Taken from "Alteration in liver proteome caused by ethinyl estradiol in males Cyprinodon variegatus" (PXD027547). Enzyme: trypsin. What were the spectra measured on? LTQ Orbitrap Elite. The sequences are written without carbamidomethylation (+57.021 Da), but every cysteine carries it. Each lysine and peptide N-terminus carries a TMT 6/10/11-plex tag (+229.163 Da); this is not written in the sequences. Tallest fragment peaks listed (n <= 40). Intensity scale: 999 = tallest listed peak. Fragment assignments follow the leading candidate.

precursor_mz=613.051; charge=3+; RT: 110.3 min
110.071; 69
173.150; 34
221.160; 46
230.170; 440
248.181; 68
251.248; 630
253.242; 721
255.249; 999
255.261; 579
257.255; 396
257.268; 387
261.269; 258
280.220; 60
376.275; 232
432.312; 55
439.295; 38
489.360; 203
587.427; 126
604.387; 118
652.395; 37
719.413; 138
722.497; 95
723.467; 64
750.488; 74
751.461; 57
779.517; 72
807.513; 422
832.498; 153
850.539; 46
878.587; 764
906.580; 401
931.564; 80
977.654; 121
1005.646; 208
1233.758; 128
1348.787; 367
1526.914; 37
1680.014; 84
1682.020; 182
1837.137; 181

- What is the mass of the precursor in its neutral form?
  Take the m/z, subtract 1.00728, multiply what remains by 3, and you get 1836.131 Da.

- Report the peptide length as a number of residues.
  Residues: 10.

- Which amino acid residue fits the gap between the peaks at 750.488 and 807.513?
  It works out to 57.025, which fits glycine (G) (residue mass 57.021).

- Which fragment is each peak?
  - 376.275: y1 +K
- 489.360: y2 +I
- 604.387: y3 +D
- 719.413: y4 +D
- 832.498: y5 +L
- 931.564: y6 +V
- 587.427: b1 +K
- 750.488: b2 +Y
- 807.513: b3 +G
- 906.580: b4 +V
- 1005.646: b5 +V
- 1233.758: b7 +LD
- 1348.787: b8 +D
- 722.497: a2
- 779.517: a3
- 878.587: a4
- 977.654: a5
- 1837.137: prec
- 230.170: whole tag

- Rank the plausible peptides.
  KYGVVLDDIK
Reliability: 99%